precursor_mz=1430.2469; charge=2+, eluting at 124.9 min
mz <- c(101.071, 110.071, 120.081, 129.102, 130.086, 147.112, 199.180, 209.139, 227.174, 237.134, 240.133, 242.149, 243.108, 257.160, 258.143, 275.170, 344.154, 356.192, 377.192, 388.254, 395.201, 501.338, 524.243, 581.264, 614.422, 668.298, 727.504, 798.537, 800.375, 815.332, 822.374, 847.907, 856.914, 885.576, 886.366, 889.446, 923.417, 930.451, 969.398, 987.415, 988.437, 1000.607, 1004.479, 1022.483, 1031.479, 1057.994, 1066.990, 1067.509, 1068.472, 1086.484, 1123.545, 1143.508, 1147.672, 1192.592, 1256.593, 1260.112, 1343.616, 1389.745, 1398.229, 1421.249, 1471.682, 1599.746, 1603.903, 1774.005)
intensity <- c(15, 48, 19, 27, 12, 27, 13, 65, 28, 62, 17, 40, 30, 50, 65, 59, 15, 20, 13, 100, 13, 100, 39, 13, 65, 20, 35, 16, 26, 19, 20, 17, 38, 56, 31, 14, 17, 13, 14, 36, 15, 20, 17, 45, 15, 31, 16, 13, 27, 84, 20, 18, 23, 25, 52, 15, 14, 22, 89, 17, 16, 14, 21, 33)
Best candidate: HVGTEGSM(+15.99)ATVGLSQQLFDSALLLLQK (99%)
Calculated mass: 2858.4848 Da; Bonds covered: 24 of 26; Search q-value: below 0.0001; From protein: BPI fold-containing family B member 2 (BPIFB2, Q8N4F0); Protein's organism: Homo sapiens; Precursor neutral mass: 2858.479 Da; Stretches of unproven order: H1-V2, G3-T4
What each peak is: 101.07 = Q immonium | 110.07 = H immonium | 120.08 = F immonium | 129.10 = y1-H2O | 130.09 = y1-NH3 | 147.11 = y1 | 199.18 = int. LL-CO | 209.14 = a2 | 227.17 = int. LL | 237.13 = b2 | 242.15 = int. QL | 257.16 = y2-H2O | 258.14 = y2-NH3 | 275.17 = y2 | 344.15 = int. SQQ | 377.19 = b4-H2O | 388.25 = y3 | 395.20 = b4 | 501.34 = y4 | 524.24 = b5 | 581.26 = b6 | 614.42 = y5 | 668.30 = b7 | 727.50 = y6 | 798.54 = y7 | 800.38 = b16²⁺ | 815.33 = b8 | 822.37 = b9-CH4SO | 847.91 = b17-H2O²⁺ | 856.91 = b17²⁺ | 885.58 = y8 | 886.37 = b9 | 923.42 = b10-CH4SO | 930.45 = b18²⁺ | 969.40 = b10-H2O | 987.42 = b10 | 1000.61 = y9 | 1022.48 = b20-H2O²⁺ | 1031.48 = b20²⁺ | 1057.99 = b21-H2O²⁺ | 1066.99 = b21²⁺ | 1068.47 = b11-H2O | 1086.48 = b11 | 1123.55 = b22²⁺ | 1143.51 = b12 | 1147.67 = y10 | 1192.59 = b13-CH4SO | 1256.59 = b13 | 1343.62 = b14 | 1421.25 = precursor-H2O²⁺ | 1471.68 = b15 | 1599.75 = b16 | 1603.90 = y14 | 1774.01 = y16

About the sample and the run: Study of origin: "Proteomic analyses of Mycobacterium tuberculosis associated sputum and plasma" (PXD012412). The study covers Mycobacterium tuberculosis and Homo sapiens. Recorded for this sample: extract: FASP tryptic digest. Digestion: trypsin. Tandem mass spectra were obtained on Q Exactive by means of HCD fragmentation.